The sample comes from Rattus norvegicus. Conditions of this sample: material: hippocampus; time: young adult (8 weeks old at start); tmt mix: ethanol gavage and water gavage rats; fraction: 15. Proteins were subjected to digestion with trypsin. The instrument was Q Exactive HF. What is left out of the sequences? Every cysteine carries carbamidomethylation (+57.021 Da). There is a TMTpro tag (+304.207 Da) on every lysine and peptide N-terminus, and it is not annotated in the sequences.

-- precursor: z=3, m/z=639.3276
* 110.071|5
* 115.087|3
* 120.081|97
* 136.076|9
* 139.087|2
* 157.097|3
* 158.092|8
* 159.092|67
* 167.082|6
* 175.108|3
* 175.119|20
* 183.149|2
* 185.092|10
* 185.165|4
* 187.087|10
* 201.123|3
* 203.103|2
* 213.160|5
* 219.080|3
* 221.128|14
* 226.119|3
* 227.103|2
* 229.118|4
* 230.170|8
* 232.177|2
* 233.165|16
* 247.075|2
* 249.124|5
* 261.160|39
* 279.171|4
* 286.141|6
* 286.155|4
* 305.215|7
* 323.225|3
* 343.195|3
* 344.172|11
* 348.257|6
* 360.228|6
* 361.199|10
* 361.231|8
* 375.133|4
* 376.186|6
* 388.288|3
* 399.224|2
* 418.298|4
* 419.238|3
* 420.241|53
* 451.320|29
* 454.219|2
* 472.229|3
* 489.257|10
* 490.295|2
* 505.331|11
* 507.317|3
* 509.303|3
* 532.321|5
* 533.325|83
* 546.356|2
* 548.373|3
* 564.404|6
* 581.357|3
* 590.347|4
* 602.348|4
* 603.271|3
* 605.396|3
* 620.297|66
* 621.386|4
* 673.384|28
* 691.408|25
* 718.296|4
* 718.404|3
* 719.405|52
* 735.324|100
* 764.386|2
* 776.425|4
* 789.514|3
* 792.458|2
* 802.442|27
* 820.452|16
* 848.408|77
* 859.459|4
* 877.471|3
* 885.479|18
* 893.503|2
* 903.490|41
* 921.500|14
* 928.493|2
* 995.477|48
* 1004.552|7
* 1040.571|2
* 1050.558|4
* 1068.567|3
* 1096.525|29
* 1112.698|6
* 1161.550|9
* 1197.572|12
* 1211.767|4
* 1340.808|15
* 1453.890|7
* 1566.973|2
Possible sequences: {"DLWTTFIDMQWR": "99%"}
Elemental formula: C83[13C]7H131N19[15N]2O23S
Theoretical neutral mass: 1914.9623 Da
Precursor mass error: -0.7 ppm
Matched intensity: 77%
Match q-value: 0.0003
Protein match: ATP-sensitive inward rectifier potassium channel 10 (Kcnj10, P49655)
Location: 54-65
Species: Rattus norvegicus
Residues the ladder does not order: none
Marked peaks: 120.081 is imm F; 158.092 is y_1-NH3; 159.092 is imm W; 175.108 is int. TT-CO; 175.119 is y_1; 185.092 is int. TT-H2O; 201.123 is int. ID-CO; 203.103 is int. TT; 219.080 is int. DM-CO; 221.128 is int. TF-CO; 229.118 is int. ID; 233.165 is int. FI-CO; 247.075 is int. DM; 249.124 is int. TF; 261.160 is int. FI; 305.215 is cleaved tag; 344.172 is y_2-NH3; 361.199 is y_2; 375.133 is int. DMQ; 376.186 is int. FID; 420.241 is b_1; 472.229 is y_3-NH3; 489.257 is y_3; 505.331 is a_2; 533.325 is b_2; 603.271 is y_4-NH3; 620.297 is y_4; 691.408 is a_3; 718.296 is y_5-NH3; 719.405 is b_3; 735.324 is y_5; 792.458 is a_4; 802.442 is b_4-H2O; 820.452 is b_4; 848.408 is y_6; 893.503 is a_5; 903.490 is b_5-H2O; 921.500 is b_5; 995.477 is y_7; 1040.571 is a_6; 1050.558 is b_6-H2O; 1068.567 is b_6; 1096.525 is y_8; 1197.572 is y_9